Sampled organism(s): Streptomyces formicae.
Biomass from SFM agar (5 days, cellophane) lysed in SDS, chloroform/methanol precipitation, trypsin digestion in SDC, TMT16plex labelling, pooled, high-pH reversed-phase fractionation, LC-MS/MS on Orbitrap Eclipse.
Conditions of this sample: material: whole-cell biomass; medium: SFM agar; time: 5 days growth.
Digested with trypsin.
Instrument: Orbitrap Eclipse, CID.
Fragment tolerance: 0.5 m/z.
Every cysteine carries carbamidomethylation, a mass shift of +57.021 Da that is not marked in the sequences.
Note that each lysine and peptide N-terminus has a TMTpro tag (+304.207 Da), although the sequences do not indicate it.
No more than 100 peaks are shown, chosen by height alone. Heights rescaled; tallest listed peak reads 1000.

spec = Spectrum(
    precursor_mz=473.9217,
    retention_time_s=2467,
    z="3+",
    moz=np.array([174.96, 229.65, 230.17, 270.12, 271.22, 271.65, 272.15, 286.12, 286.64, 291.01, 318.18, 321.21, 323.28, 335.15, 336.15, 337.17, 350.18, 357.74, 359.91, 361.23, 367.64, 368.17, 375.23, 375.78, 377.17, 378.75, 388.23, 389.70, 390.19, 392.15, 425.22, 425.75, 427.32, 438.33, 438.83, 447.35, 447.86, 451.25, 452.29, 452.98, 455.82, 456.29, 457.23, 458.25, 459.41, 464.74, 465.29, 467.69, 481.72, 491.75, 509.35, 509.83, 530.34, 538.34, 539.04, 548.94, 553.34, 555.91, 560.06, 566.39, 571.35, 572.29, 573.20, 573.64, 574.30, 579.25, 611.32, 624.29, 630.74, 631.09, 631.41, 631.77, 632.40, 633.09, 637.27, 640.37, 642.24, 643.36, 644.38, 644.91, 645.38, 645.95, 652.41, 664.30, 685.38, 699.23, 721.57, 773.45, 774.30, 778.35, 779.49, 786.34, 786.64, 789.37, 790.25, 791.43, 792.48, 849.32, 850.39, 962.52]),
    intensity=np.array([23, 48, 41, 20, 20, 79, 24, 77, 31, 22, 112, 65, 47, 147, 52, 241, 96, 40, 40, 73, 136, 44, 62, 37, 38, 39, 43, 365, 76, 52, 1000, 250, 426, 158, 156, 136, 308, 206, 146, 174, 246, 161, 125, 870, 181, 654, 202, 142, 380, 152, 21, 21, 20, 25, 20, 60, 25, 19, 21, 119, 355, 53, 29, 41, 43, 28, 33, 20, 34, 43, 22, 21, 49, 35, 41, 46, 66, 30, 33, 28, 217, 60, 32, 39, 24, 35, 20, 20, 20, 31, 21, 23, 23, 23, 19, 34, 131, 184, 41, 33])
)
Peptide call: TSGGGGGALPGER
ID confidence: almost certain
Also possible: nothing close
Mods: only the fixed ones
Formula: C52[13C]7H99N17[15N]2O21
Mass error: -0.4 ppm
Intensity explained: 36%
Bond coverage: 5 of 12
From protein: DUF3566 domain-containing protein (KY5_4069, A0A291QC69)
Protein positions: 26-38
Precursor neutral mass: 1418.743 Da
Residues the ladder does not order: T1-G5, P10-R13
Ion assignments: y7++ at 350.18 | b7++ at 389.70 | b8++ at 425.22 | y4 at 458.25 | y4 isotope at 459.41 | a2 at 465.29 | b9++ at 481.72 | y5 at 571.35 | y5 isotope at 572.29 | b5 at 664.30 | b7 at 778.35 | b8 at 849.32 | b8 isotope at 850.39 | b9 at 962.52